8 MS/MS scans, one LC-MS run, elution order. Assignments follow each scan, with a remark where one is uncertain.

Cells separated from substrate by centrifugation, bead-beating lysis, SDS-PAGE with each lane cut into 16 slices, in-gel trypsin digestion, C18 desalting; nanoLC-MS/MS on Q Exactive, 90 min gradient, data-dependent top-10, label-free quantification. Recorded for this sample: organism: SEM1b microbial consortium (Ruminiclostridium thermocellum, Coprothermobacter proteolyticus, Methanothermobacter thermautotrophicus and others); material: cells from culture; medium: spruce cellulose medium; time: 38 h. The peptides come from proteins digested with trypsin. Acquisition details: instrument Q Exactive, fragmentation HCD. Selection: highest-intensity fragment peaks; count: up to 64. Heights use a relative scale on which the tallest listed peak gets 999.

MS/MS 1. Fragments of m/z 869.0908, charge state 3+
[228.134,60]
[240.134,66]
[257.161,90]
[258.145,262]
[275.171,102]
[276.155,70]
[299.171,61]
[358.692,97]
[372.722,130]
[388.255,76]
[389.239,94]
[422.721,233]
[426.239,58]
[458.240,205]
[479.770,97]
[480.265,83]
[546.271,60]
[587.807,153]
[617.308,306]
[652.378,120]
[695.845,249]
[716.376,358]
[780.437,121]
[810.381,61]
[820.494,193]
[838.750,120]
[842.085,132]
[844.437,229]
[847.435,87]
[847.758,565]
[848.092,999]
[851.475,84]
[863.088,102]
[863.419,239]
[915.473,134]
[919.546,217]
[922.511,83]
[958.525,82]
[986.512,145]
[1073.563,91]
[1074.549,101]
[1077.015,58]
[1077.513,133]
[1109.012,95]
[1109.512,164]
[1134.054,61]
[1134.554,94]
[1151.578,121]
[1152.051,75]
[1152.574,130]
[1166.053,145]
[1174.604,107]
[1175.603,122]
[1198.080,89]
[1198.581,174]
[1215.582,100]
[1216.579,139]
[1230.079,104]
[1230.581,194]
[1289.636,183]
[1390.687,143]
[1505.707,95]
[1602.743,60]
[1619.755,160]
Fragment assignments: no ion series assigned
Match: unassigned

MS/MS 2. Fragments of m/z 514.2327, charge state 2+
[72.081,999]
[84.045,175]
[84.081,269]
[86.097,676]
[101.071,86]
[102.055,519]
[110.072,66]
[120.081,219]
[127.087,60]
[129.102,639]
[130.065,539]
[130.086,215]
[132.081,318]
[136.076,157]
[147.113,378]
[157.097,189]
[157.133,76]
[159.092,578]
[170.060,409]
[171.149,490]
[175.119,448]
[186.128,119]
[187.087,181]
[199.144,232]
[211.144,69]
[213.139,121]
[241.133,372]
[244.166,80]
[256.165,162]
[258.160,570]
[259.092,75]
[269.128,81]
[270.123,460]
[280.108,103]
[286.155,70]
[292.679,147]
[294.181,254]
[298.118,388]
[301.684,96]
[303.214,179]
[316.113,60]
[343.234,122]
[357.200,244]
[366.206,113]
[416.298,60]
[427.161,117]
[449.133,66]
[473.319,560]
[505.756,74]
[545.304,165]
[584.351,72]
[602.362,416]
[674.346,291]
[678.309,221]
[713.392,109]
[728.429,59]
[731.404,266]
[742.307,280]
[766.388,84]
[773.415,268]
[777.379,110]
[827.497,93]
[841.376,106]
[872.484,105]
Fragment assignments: 147.113 (y1), 294.181 (y2), 742.307 (y6), 841.376 (y7), 286.155 (b2), 129.102 (y1-H2O), 130.086 (y1-NH3), 678.309 (y6-CH4SO), 777.379 (y7-CH4SO), 258.160 (a2), 449.133 (internal-ADM(+15.99)D), 72.081 (imm. V), 84.081 (imm. K-NH3), 120.081 (imm. F), 159.092 (imm. W)
Match: WVADM(+15.99)DFK (0.75); else something unlisted (0.25)

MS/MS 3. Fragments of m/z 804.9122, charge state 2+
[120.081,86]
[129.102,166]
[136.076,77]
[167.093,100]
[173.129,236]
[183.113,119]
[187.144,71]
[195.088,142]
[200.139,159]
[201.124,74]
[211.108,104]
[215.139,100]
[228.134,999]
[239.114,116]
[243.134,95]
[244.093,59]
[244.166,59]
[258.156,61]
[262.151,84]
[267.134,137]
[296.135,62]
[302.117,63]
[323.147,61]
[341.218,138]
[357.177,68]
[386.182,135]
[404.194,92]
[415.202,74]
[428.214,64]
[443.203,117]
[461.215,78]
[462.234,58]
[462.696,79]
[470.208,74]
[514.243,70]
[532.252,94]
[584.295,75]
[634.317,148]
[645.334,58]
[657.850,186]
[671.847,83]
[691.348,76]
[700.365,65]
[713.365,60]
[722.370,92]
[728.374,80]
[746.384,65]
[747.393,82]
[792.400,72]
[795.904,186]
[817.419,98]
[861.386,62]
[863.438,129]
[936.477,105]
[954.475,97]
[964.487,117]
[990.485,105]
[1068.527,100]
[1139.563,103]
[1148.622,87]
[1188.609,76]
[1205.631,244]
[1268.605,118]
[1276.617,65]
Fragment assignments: 267.134 (y2), 404.194 (y3), 461.215 (y4), 532.252 (y5), 645.334 (y6), 746.384 (y7), 817.419 (y8), 954.475 (y9), 1068.527 (y10), 1139.563 (y11), 1268.605 (y12), 691.348 (y13^2+), 228.134 (b2), 341.218 (b3), 792.400 (b7), 863.438 (b8), 964.487 (b9), 1205.631 (b12), 671.847 (b13^2+), 722.370 (b14^2+), 386.182 (y3-H2O), 443.203 (y4-H2O), 514.243 (y5-H2O), 728.374 (y7-H2O), 936.477 (y9-H2O), 211.108 (b2-NH3), 1188.609 (b12-NH3), 713.365 (b14-H2O^2+), 200.139 (a2), 795.904 (p-H2O^2+), 167.093 (internal-GH-CO), 187.144 (internal-TL-CO), 195.088 (internal-GH), 215.139 (internal-TL), 239.114 (internal-HT), 243.134 (internal-IE), 296.135 (internal-GHT), 323.147 (internal-ANH), 357.177 (internal-NIE), 428.214 (internal-NIEA), 120.081 (imm. F)
Match: LNIEANHATLAGHTF (0.99)
PTMs: none
Theoretical neutral mass: 1607.8056 Da
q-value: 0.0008

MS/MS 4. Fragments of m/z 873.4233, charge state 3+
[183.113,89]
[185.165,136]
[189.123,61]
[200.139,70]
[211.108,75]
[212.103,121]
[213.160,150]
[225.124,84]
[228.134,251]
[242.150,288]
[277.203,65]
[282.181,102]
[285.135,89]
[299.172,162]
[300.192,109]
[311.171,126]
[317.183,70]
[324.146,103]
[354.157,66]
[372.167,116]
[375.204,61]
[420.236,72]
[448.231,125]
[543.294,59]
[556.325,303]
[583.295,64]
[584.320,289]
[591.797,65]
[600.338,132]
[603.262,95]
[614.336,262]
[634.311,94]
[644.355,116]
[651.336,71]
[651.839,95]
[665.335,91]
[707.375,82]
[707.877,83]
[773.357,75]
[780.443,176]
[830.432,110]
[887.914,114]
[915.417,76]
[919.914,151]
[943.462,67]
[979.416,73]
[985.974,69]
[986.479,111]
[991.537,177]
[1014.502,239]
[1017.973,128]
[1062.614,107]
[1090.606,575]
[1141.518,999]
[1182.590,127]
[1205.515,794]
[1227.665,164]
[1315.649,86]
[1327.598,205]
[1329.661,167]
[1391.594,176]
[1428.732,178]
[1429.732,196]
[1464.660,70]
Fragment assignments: no ion series assigned
Match: not identified

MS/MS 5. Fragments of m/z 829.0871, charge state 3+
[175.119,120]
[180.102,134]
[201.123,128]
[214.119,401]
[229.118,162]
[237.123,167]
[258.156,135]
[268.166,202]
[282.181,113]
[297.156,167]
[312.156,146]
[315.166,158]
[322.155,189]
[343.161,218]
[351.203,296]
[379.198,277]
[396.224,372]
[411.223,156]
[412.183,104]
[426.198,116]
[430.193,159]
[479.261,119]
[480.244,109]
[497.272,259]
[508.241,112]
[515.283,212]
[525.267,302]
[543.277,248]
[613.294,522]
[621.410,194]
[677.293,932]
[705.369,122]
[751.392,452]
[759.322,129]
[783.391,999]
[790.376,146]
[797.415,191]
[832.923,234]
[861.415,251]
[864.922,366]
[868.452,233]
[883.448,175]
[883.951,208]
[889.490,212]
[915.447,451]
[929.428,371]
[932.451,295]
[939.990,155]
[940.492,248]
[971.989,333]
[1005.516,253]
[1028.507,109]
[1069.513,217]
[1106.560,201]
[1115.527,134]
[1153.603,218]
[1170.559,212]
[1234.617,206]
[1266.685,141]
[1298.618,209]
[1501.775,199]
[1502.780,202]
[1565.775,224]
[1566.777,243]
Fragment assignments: 175.119 (y1), 322.155 (y2), 677.293 (y5), 790.376 (y6), 861.415 (y7), 932.451 (y8), 1069.513 (y9), 1170.559 (y10), 1298.618 (y11), 1565.775 (y14), 783.391 (y14^2+), 864.922 (y15^2+), 915.447 (y16^2+), 971.989 (y17^2+), 214.119 (b3), 343.161 (b4), 430.193 (b5), 543.277 (b6), 258.156 (y2-CH4SO), 613.294 (y5-CH4SO), 797.415 (y7-CH4SO), 868.452 (y8-CH4SO), 1005.516 (y9-CH4SO), 1106.560 (y10-CH4SO), 1234.617 (y11-CH4SO), 1501.775 (y14-CH4SO), 751.392 (y14-CH4SO^2+), 832.923 (y15-CH4SO^2+), 883.448 (y16-CH4SO^2+), 939.990 (y17-CH4SO^2+), 412.183 (b5-H2O), 525.267 (b6-H2O), 315.166 (a4), 515.283 (a6), 201.123 (internal-SL), 229.118 (internal-VE), 268.166 (internal-PAV), 282.181 (internal-AIP), 396.224 (internal-PAVQ), 411.223 (internal-AIPE), 497.272 (internal-PAVQT), 883.951 (y16-CH4SO^2+ isotope), 940.492 (y17-CH4SO^2+ isotope), 1502.780 (y14-CH4SO isotope), 1566.777 (y14 isotope)
Match: GGVESLITYPAVQTHAAIPEEM(+15.99)R (0.99)
PTMs: oxidation on M22
Theoretical neutral mass: 2484.2319 Da
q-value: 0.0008

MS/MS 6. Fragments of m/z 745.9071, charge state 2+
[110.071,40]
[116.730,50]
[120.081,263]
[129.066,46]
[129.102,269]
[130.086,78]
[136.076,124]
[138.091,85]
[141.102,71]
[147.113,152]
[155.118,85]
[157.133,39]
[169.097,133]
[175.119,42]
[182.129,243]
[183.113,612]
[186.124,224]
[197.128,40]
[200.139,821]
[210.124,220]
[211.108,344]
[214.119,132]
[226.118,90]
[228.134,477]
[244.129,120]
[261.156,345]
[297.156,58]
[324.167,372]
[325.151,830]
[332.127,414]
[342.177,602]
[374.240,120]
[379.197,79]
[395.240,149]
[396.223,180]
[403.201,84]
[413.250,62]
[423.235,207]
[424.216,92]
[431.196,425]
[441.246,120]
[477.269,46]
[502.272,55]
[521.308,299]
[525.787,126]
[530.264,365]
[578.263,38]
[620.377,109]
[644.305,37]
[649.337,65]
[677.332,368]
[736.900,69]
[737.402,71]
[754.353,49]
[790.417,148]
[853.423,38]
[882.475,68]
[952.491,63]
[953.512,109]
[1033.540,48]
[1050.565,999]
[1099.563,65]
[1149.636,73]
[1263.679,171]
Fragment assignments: 147.113 (y1), 261.156 (y2), 374.240 (y3), 521.308 (y4), 620.377 (y5), 882.475 (y7), 953.512 (y8), 1050.565 (y9), 525.787 (y9^2+), 1149.636 (y10), 1263.679 (y11), 228.134 (b2), 342.177 (b3), 441.246 (b4), 129.102 (y1-H2O), 130.086 (y1-NH3), 244.129 (y2-NH3), 1033.540 (y9-NH3), 210.124 (b2-H2O), 211.108 (b2-NH3), 324.167 (b3-H2O), 325.151 (b3-NH3), 423.235 (b4-H2O), 424.216 (b4-NH3), 754.353 (b7-H2O), 853.423 (b8-H2O), 952.491 (b9-H2O), 1099.563 (b10-H2O), 200.139 (a2), 413.250 (a4), 736.900 (p-H2O^2+), 141.102 (internal-PA-CO), 169.097 (internal-PA), 186.124 (internal-VN-CO), 197.128 (internal-VP), 214.119 (internal-VN), 332.127 (internal-PAM(+31.99)), 431.196 (internal-VPAM(+31.99)), 530.264 (internal-PAM(+31.99)VV), 677.332 (internal-PAM(+31.99)VVF), 120.081 (imm. F), 737.402 (p-H2O^2+ isotope)
Match: QVNVPAM(+31.99)VVFINK (0.90)
PTMs: dioxidation on M7
Theoretical neutral mass: 1489.7963 Da
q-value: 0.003

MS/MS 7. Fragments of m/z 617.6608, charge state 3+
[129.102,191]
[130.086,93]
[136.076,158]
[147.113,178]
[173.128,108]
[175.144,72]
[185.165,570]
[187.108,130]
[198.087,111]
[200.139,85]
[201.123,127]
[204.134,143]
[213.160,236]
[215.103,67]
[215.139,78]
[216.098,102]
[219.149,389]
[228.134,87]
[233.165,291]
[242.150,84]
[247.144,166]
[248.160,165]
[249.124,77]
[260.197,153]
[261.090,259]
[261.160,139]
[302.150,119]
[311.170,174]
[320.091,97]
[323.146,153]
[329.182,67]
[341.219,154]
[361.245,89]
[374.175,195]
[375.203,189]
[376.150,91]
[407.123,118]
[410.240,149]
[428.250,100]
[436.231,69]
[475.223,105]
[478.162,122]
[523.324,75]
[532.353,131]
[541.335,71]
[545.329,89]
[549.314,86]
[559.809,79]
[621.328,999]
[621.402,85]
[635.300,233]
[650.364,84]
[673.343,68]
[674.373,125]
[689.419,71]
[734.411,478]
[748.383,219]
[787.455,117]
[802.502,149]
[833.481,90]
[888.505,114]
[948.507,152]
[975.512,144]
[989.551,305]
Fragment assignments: 147.113 (y1), 248.160 (y2), 361.245 (y3), 621.328 (y5), 311.170 (y5^2+), 734.411 (y6), 833.481 (y7), 948.507 (y8), 213.160 (b2), 341.219 (b3), 428.250 (b4), 541.335 (b5), 129.102 (y1-H2O), 130.086 (y1-NH3), 410.240 (b4-H2O), 523.324 (b5-H2O), 185.165 (a2), 198.087 (internal-ASG-H2O), 216.098 (internal-ASG), 320.091 (internal-GM(+15.99)D), 329.182 (internal-IQS), 374.175 (internal-LPM(+31.99)), 407.123 (internal-SGM(+15.99)D), 475.223 (internal-M(+15.99)DVL)
Match: VIQSIASGM(+15.99)DVLPM(+31.99)ITK (0.90)
PTMs: oxidation on M9 and dioxidation on M14
Theoretical neutral mass: 1849.9529 Da
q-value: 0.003

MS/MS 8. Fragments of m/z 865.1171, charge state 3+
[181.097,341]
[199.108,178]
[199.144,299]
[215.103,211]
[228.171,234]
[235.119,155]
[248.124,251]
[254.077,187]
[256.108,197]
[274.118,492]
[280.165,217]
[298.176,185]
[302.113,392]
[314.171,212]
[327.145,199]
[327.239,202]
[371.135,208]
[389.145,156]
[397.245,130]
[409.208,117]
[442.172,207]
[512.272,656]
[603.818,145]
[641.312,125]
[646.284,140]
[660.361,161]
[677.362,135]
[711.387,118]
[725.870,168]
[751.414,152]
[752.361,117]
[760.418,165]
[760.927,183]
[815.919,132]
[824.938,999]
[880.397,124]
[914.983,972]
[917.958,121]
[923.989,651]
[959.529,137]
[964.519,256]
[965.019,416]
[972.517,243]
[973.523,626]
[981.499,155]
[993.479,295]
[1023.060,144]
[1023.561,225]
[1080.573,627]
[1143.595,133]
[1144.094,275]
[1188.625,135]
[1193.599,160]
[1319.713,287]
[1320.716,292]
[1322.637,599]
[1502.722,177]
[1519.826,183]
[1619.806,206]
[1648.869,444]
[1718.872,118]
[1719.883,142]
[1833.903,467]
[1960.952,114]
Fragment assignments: 248.124 (y3), 199.144 (b2), 327.239 (b3), 972.517 (b9), 603.818 (b11^2+), 1319.713 (b12), 660.361 (b12^2+), 1519.826 (b14), 760.418 (b14^2+), 1648.869 (b15), 824.938 (b15^2+), 923.989 (b17^2+), 973.523 (b18^2+), 1023.060 (b19^2+), 1080.573 (b20^2+), 1188.625 (b11-H2O), 751.414 (b14-H2O^2+), 914.983 (b17-H2O^2+), 964.519 (b18-H2O^2+), 181.097 (internal-PT-H2O), 199.108 (internal-PT), 215.103 (internal-VD), 228.171 (internal-VK), 235.119 (internal-PH), 256.108 (internal-WS-H2O), 274.118 (internal-WS), 280.165 (internal-PTV-H2O), 298.176 (internal-PTV), 302.113 (internal-DW), 314.171 (internal-VVD), 371.135 (internal-DWS-H2O), 389.145 (internal-DWS), 397.245 (internal-PTVV), 512.272 (internal-PTVVD), 646.284 (internal-PFTDAN), 677.362 (internal-PHITVE), 965.019 (b18-H2O^2+ isotope), 1023.561 (b19^2+ isotope), 1320.716 (b12 isotope)
Match: VVKPFTDANPHITVEPTVVDWSAA (0.99)
PTMs: none
Theoretical neutral mass: 2592.3224 Da
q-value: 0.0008